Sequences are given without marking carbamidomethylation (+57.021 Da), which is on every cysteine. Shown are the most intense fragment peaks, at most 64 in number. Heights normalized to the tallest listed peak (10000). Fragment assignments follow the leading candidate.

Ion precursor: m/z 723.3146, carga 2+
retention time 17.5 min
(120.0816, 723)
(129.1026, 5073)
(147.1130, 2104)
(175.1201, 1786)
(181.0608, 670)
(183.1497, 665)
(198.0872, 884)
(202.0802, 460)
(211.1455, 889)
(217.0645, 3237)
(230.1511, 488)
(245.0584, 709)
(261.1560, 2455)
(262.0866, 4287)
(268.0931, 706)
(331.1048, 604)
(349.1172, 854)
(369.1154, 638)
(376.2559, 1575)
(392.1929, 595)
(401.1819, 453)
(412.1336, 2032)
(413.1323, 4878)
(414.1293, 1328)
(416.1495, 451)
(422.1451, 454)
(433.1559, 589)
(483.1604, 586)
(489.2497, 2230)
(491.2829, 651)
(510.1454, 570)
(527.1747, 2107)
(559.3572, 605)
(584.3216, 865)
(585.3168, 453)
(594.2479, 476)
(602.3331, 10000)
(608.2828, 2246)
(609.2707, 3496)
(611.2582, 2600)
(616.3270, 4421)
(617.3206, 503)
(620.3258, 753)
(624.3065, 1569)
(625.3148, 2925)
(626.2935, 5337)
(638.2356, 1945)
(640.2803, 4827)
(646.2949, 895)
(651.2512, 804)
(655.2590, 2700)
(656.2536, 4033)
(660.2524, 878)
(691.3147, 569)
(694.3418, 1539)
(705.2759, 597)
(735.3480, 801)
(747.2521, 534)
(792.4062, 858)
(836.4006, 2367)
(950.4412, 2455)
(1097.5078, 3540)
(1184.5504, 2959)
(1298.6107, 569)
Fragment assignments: y1+ +K (147.1130) | y3+ +TK (376.2559) | y4+ +D (491.2829) | y5+ +E (620.3258) | y6+ +D (735.3480) | y7+ +T (836.4006) | y8+ +N (950.4412) | y9+ +F (1097.5078) | y10+ +S (1184.5504) | b2+ +M[Oxidation]N (262.0866) | b3+ +S (349.1172) | y1-H2O+ (129.1026) | b2-CH4SO+ (198.0872) | b2-NH3+ (245.0584) | b3-H2O+ (331.1048) | prec-CH4SO++ (691.3147) | Imm-F (120.0816)
Candidates:
- M[Oxidation]NSFNTDEDTKK (prob. 99%)
Modified residues: oxidation on M1 | Chemical formula: C58H92N16O25S | Calculated mass: 1444.6140 Da | Share of listed intensity explained: 27% | Bonds covered: 9 of 11 | Source protein: UTP--glucose-1-phosphate uridylyltransferase (UGP2, Q16851) | Position in protein: 162-173 | Organism: Homo sapiens

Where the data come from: Organism: Homo sapiens. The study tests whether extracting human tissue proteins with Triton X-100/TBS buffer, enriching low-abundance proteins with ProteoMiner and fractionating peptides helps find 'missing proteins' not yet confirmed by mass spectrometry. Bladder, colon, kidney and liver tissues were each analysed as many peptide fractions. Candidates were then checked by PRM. Which fragmentation method? HCD.